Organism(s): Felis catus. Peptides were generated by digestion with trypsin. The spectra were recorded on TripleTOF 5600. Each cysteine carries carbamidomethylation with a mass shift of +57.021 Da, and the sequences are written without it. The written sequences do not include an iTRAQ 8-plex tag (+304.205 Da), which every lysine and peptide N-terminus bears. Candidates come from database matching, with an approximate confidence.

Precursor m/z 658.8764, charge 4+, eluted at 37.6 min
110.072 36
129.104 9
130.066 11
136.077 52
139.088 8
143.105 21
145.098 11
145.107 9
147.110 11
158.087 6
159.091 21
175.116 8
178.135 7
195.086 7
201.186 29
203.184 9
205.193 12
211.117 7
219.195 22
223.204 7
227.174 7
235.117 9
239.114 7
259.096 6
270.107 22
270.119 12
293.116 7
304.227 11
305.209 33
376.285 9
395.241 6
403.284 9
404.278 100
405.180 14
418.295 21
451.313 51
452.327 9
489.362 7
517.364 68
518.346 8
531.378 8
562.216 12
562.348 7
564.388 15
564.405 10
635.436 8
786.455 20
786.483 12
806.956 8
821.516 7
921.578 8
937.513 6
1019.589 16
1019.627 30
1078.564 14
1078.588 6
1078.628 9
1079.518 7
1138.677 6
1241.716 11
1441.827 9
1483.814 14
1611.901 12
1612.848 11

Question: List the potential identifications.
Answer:
  VLPGDYEILATHPTWALK - 99%

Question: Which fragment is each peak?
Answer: Imm-H 110.072 | Imm-Y 136.077 | Imm-W 159.091 | internal TH-CO 211.117 | internal IL 227.174 | internal HP 235.117 | internal TH 239.114 | internal PGD 270.107 | whole tag 305.209 | a1 376.285 | b1 404.278 | y1 451.313 | a2 489.362 | b2 517.364 | y2 564.405 | y3 635.436 | b5 786.455 | y4 821.516 | y6 1019.627 | b7 1078.564 | y7-H2O 1138.677 | y10 1441.827

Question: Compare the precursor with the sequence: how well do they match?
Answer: With a calculated m/z of 658.8794, the error comes to -4.6 ppm.

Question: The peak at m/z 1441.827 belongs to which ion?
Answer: Ion: y10. m/z: 1441.827. Corresponds to the last 10 residues (LATHPTWALK), charge 1+.

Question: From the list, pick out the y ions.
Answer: y1, y2, y3, y4, y6 and y10.